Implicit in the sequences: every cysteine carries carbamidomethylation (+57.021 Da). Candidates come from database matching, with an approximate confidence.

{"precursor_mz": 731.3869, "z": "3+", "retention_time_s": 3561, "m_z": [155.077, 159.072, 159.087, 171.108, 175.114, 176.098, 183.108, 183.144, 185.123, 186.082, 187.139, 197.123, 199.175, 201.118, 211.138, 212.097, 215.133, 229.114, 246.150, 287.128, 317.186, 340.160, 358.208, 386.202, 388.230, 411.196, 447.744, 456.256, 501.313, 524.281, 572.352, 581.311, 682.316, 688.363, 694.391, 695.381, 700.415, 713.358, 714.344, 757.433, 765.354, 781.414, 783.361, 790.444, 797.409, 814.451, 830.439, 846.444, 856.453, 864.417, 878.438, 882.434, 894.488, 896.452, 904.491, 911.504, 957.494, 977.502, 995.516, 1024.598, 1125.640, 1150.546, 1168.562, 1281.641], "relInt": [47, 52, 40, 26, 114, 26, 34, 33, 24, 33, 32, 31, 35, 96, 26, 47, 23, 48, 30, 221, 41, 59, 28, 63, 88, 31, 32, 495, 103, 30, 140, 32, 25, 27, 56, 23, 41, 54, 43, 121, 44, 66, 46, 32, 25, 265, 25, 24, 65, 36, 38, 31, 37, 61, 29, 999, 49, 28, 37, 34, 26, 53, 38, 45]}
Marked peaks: 340.16 int(PGGQ) | 358.21 a4 | 386.20 b4 | 388.23 y4 | 411.20 int(PGGQA) | 447.74 y10-NH3++ | 456.26 y10++ | 501.31 y5 | 524.28 int(PGGQAL) | 572.35 y6 | 700.42 y7 | 757.43 y8 | 814.45 y9 | 911.50 y10 | 1024.60 y11 | 1125.64 y12 | 1150.55 b11-H2O | 1168.56 b11 | 1281.64 b12
Leading candidate: TGQVDSKFGFTLPGGQALAAAR (good)
Modifications: none; Monoisotopic mass: 2191.1386 Da; Error: +0.1 ppm; Backbone bonds with an ion: 10 of 21; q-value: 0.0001

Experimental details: Sampled organism(s): Moorella thermoacetica ATCC 39073. Enzyme used for proteolysis: trypsin. Measured on Exactive Plus (HCD).